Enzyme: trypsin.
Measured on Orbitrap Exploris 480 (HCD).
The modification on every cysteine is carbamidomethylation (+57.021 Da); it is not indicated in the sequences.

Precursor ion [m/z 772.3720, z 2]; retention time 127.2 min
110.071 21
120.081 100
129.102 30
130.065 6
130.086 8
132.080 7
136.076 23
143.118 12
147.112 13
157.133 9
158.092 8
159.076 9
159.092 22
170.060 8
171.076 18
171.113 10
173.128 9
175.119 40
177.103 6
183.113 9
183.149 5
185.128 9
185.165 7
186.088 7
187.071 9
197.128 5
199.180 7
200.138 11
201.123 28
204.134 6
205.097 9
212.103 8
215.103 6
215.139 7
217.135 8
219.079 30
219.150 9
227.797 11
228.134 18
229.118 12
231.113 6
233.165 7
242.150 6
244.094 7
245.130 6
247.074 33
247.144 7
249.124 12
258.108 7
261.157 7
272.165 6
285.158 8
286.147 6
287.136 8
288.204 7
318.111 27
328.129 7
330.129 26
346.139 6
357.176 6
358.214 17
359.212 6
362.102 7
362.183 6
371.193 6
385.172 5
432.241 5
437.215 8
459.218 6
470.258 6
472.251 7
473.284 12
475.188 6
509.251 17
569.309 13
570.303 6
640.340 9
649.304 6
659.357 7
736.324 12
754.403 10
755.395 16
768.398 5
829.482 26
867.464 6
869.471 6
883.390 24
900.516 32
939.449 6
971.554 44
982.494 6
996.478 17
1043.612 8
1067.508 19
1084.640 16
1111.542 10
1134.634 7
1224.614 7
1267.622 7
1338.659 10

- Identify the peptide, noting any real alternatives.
  EFSLAIFSPDFDR (very strong)

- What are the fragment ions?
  {"120.081": "imm F", "158.092": "y1-NH3", "175.119": "y1", "249.124": "a2", "346.139": "b3-H2O", "437.215": "y3", "459.218": "b4-H2O", "649.304": "y5", "736.324": "y6", "883.390": "y7", "996.478": "y8", "1067.508": "y9", "1267.622": "y11"}

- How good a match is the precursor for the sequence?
  The computed m/z is 772.3750; the error is therefore -3.9 ppm.

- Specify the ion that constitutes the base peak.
  The ion observed at m/z 120.081 is imm F. It represents the immonium ion of phenylalanine.

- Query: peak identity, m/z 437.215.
  The signal at m/z 437.215 corresponds to y3, namely the last 3 residues (FDR), charge 1+.